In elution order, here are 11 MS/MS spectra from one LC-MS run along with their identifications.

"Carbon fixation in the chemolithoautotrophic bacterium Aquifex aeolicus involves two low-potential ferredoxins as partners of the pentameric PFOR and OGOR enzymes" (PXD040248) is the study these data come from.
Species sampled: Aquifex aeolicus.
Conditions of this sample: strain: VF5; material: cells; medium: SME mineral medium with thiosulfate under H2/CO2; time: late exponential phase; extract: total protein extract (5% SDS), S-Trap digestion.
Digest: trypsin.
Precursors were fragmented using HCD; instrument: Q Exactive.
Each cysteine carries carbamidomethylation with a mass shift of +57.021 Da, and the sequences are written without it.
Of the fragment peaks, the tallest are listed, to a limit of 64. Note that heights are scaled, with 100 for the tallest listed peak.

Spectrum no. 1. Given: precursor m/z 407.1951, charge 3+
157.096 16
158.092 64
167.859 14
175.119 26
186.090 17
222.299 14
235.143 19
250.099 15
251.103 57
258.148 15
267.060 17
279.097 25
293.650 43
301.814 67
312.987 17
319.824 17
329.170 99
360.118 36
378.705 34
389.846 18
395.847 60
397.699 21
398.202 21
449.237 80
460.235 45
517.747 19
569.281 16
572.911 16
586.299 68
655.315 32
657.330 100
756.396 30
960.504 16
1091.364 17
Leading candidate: NADYVAHGSTGK
Chance of being right: 0.99
PTMs: none
Calculated mass: 1218.5629 Da
Termini: one end was not made by the enzyme
Fragment annotation: {"449.24": "y5", "586.30": "y6", "293.65": "y6++", "657.33": "y7", "329.17": "y7++", "756.40": "y8", "378.71": "y8++", "460.24": "y9++", "517.75": "y10++", "186.09": "b2", "158.09": "a2", "251.10": "int(DY-CO)", "279.10": "int(DY)"}

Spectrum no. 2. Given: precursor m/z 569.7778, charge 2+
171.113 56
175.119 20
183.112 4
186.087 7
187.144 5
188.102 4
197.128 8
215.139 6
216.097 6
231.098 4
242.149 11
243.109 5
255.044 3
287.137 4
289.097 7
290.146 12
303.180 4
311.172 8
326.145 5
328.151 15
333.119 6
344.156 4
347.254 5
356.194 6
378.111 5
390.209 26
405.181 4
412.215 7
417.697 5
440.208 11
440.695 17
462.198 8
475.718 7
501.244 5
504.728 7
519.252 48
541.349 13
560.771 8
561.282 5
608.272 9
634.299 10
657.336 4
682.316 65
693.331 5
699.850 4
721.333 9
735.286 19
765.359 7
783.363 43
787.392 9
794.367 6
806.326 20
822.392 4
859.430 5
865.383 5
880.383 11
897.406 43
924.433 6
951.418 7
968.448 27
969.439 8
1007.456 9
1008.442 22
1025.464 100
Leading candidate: IGANTYESQR
Chance of being right: 0.99
PTMs: none
Calculated mass: 1137.5415 Da
Termini: one end was not made by the enzyme
Fragment annotation: {"175.12": "y1", "303.18": "y2", "390.21": "y3", "519.25": "y4", "682.32": "y5", "783.36": "y6", "897.41": "y7", "968.45": "y8", "1025.46": "y9", "171.11": "b2", "242.15": "b3", "356.19": "b4", "501.24": "y4-H2O", "765.36": "y6-H2O", "880.38": "y7-NH3", "440.70": "y7-NH3++", "951.42": "y8-NH3", "475.72": "y8-H2O++", "1007.46": "y9-H2O", "1008.44": "y9-NH3", "504.73": "y9-NH3++", "560.77": "parent-H2O++", "186.09": "int(AN)", "188.10": "int(NT-CO)", "216.10": "int(NT)", "243.11": "int(GAN)", "287.14": "int(ANT)", "344.16": "int(GANT)"}

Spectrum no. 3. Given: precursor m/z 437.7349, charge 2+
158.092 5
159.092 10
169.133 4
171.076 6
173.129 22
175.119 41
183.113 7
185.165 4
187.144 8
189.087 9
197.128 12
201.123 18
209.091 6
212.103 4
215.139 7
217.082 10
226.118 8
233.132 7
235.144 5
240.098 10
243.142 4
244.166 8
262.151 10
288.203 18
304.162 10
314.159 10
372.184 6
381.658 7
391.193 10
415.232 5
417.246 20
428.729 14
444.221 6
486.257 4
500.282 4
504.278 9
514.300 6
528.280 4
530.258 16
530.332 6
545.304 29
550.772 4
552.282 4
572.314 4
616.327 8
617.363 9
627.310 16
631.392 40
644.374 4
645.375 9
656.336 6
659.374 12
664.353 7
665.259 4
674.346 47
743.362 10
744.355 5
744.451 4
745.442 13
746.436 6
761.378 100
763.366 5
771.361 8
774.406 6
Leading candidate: LSEQELR
Chance of being right: 0.99
PTMs: none
Calculated mass: 873.4556 Da
Termini: one end was not made by the enzyme
Fragment annotation: {"175.12": "y1", "288.20": "y2", "417.25": "y3", "545.30": "y4", "674.35": "y5", "761.38": "y6", "201.12": "b2", "158.09": "y1-NH3", "528.28": "y4-NH3", "656.34": "y5-H2O", "743.36": "y6-H2O", "744.36": "y6-NH3", "372.18": "y6-H2O++", "183.11": "b2-H2O", "173.13": "a2", "428.73": "parent-H2O++", "189.09": "int(SE-CO)", "217.08": "int(SE)"}

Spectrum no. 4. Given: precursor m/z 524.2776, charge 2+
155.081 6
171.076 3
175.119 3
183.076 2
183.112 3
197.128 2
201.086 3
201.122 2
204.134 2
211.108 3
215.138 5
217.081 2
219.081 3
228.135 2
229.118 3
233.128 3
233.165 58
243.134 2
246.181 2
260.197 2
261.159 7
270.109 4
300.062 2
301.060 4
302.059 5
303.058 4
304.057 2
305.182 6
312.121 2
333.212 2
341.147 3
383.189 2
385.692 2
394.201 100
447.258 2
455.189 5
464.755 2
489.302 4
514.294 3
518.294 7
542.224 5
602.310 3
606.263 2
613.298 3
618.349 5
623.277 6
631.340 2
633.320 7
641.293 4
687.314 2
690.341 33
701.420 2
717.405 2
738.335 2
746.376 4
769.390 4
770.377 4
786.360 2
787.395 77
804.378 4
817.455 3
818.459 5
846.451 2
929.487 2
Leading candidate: FIPGDANSVK
Chance of being right: 0.99
PTMs: none
Calculated mass: 1046.5397 Da
Termini: one end was not made by the enzyme
Fragment annotation: {"246.18": "y2", "333.21": "y3", "447.26": "y4", "518.29": "y5", "633.32": "y6", "690.34": "y7", "787.40": "y8", "394.20": "y8++", "261.16": "b2", "769.39": "y8-H2O", "770.38": "y8-NH3", "385.69": "y8-NH3++", "233.17": "a2", "155.08": "int(PG)", "270.11": "int(PGD)", "341.15": "int(PGDA)", "383.19": "int(IPGD)", "455.19": "int(PGDAN)", "542.22": "int(PGDANS)"}

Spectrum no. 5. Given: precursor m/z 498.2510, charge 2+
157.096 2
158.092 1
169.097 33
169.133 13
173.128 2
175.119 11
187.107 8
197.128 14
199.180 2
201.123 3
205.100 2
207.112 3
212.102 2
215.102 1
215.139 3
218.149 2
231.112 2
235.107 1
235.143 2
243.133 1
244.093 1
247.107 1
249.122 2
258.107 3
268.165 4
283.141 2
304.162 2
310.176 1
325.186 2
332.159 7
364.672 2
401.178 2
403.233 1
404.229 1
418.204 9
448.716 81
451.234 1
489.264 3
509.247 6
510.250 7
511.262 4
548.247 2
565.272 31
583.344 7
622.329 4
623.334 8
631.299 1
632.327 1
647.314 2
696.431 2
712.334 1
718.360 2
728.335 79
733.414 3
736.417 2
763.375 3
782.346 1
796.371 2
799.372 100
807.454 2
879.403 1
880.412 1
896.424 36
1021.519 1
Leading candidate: VPAYFNER
Chance of being right: 0.99
PTMs: none
Calculated mass: 994.4872 Da
Termini: one end was not made by the enzyme
Fragment annotation: {"175.12": "y1", "304.16": "y2", "418.20": "y3", "565.27": "y4", "283.14": "y4++", "728.34": "y5", "364.67": "y5++", "799.37": "y6", "896.42": "y7", "448.72": "y7++", "197.13": "b2", "268.17": "b3", "158.09": "y1-NH3", "401.18": "y3-NH3", "548.25": "y4-NH3", "782.35": "y6-NH3", "879.40": "y7-NH3", "169.13": "a2", "169.10": "int(PA)", "207.11": "int(AY-CO)", "235.11": "int(AY)", "244.09": "int(NE)", "332.16": "int(PAY)", "880.41": "y7-NH3 M+1"}

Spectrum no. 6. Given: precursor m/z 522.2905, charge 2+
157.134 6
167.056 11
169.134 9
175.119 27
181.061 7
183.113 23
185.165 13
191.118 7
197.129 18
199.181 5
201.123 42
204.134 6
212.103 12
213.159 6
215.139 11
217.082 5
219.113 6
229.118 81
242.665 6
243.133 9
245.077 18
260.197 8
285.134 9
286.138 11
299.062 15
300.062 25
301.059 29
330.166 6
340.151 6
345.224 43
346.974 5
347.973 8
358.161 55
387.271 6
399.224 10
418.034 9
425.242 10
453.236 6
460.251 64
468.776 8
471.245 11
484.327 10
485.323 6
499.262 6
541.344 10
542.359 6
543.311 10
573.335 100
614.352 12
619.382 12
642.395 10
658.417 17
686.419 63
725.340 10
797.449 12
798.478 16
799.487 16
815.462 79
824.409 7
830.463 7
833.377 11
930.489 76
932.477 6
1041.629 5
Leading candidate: LDELIDAVR
Chance of being right: 0.99
PTMs: none
Calculated mass: 1042.5659 Da
Termini: one end was not made by the enzyme
Fragment annotation: {"175.12": "y1", "345.22": "y3", "460.25": "y4", "573.34": "y5", "686.42": "y6", "815.46": "y7", "930.49": "y8", "229.12": "b2", "358.16": "b3", "471.25": "b4", "797.45": "y7-H2O", "340.15": "b3-H2O", "453.24": "b4-H2O", "201.12": "a2", "330.17": "a3", "215.14": "int(EL-CO)", "217.08": "int(DE-CO)", "243.13": "int(EL)", "245.08": "int(DE)", "286.14": "int(DAV)", "399.22": "int(IDAV)"}

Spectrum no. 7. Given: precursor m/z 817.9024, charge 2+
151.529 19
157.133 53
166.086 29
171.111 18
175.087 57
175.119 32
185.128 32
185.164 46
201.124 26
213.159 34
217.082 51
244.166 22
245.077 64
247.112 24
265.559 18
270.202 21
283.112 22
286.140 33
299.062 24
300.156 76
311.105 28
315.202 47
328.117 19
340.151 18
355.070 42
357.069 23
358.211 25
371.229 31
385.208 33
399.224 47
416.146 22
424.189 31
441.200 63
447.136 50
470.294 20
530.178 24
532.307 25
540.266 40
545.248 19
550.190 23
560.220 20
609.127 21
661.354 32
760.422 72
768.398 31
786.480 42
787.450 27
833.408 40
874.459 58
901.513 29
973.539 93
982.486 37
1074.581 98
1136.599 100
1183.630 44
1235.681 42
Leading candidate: DESDITNVVESGQIK picked at isotope +1
Chance of being right: 0.99
PTMs: none
Calculated mass: 1632.7843 Da
Fragment annotation: {"532.31": "y5", "661.35": "y6", "760.42": "y7", "973.54": "y9", "1074.58": "y10", "245.08": "b2", "447.14": "b4", "560.22": "b5", "371.23": "y3-NH3", "217.08": "a2"}

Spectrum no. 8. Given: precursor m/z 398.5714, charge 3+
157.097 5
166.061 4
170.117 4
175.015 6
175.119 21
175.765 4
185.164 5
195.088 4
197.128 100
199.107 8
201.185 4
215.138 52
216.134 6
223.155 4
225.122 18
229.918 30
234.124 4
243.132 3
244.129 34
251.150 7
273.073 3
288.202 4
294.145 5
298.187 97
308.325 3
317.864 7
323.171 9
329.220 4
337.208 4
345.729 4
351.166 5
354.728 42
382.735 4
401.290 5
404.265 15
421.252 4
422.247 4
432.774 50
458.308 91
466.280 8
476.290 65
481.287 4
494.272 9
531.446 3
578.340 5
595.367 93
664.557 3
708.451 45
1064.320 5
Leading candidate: ELSGVLHGLLR
Chance of being right: 0.99
PTMs: none
Calculated mass: 1192.6928 Da
Termini: one end was not made by the enzyme
Fragment annotation: {"175.12": "y1", "288.20": "y2", "401.29": "y3", "458.31": "y4", "595.37": "y5", "298.19": "y5++", "708.45": "y6", "354.73": "y6++", "404.27": "y7++", "432.77": "y8++", "476.29": "y9++", "317.86": "y9+++", "243.13": "b2", "578.34": "y5-NH3", "225.12": "b2-H2O", "215.14": "a2", "157.10": "int(GV)", "195.09": "int(HG)", "223.16": "int(LH-CO)", "244.13": "int(SGV)", "251.15": "int(LH)", "421.25": "int(LHGL)"}

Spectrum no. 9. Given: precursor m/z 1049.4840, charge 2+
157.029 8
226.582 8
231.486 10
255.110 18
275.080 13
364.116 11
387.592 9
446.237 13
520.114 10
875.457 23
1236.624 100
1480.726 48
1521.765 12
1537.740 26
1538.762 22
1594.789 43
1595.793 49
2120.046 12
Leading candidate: GGCASAGGPFPTYSTLQGVDR
Chance of being right: 0.90
PTMs: only the fixed ones
Calculated mass: 2096.9586 Da
Termini: one end was not made by the enzyme
Fragment annotation: {"446.24": "y4", "875.46": "y8", "1236.62": "y11", "1480.73": "y13", "1537.74": "y14", "1594.79": "y15", "275.08": "b3", "1595.79": "y15 M+1"}

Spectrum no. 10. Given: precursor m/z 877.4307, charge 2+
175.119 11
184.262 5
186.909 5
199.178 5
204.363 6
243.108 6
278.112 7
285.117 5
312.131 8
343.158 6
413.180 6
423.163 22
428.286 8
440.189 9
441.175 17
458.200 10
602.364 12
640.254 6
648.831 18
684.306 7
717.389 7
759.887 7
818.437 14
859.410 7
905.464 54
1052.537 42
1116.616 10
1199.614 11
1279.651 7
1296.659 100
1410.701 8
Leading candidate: AGGTGNPFFSTDTAAALR
Chance of being right: 0.99
PTMs: none
Calculated mass: 1752.8431 Da
Termini: one end was not made by the enzyme
Fragment annotation: {"175.12": "y1", "602.36": "y6", "717.39": "y7", "818.44": "y8", "905.46": "y9", "1052.54": "y10", "1199.61": "y11", "1296.66": "y12", "648.83": "y12++", "1410.70": "y13", "458.20": "b6", "440.19": "b6-H2O", "441.18": "b6-NH3", "684.31": "b8-H2O"}

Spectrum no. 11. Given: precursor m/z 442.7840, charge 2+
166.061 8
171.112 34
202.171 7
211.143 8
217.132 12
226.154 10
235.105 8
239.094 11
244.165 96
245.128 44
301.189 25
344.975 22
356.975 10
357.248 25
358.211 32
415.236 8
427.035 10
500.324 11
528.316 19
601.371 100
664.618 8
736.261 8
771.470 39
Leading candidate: IGLPFLPK
Chance of being right: 0.99
PTMs: none
Calculated mass: 883.5531 Da
Termini: one end was not made by the enzyme
Fragment annotation: {"244.17": "y2", "357.25": "y3", "601.37": "y5", "301.19": "y5++", "771.47": "y7", "171.11": "b2", "528.32": "b5", "226.15": "y2-H2O", "500.32": "a5", "211.14": "int(LP)", "217.13": "int(PF-CO)", "245.13": "int(PF)", "358.21": "int(LPF)", "415.24": "int(GLPF)"}